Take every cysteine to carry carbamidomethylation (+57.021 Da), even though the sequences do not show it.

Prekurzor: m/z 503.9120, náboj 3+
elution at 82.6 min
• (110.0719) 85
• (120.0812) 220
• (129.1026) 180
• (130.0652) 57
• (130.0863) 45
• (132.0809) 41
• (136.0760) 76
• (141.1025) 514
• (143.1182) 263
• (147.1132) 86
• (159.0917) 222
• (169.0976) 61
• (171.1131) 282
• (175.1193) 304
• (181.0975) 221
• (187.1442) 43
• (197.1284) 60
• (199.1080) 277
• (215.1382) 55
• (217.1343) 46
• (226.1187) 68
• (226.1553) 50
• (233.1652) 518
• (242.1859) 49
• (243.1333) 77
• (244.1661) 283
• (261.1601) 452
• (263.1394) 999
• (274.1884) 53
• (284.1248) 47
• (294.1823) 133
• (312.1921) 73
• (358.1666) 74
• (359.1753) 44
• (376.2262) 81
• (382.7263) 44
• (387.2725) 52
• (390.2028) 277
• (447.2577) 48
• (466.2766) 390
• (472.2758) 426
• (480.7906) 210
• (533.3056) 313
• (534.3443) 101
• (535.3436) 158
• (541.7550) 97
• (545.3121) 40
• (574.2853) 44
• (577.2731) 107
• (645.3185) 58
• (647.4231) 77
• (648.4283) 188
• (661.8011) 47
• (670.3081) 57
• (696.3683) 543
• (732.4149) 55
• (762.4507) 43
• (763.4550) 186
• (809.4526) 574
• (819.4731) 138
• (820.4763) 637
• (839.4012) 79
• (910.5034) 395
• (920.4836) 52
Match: AVWAGWGHASENPK
Probability correct: 98%
Next best: -
PTMs: none
Molecular formula: C69H96N20O19
Calculated monoisotopic mass: 1508.7161 Da
Precursor error: -1.3 ppm
Share of listed intensity explained: 17%
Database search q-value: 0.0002
Order taken from the database: A1-V2, G5-W6, G7-H8, S10-N12
Peak assignments: 110.0719 [imm(H)], 129.1026 [y1-18], 130.0863 [y1-17], 143.1182 [a2], 147.1132 [y1], 159.0917 [imm(W)], 171.1131 [b2], 226.1553 [y2-18], 244.1661 [y2], 541.7550 [y10^2+], 574.2853 [y5], 577.2731 [y11^2+], 645.3185 [y6], 661.8011 [y12-17^2+], 670.3081 [y12^2+], 839.4012 [y8]

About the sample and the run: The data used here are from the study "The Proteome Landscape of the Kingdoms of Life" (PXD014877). Sample details: organism: Gallus gallus; fraction: high-pH fraction 7. Protease: trypsin. The instrument in this experiment was Q Exactive; ions were fragmented by HCD.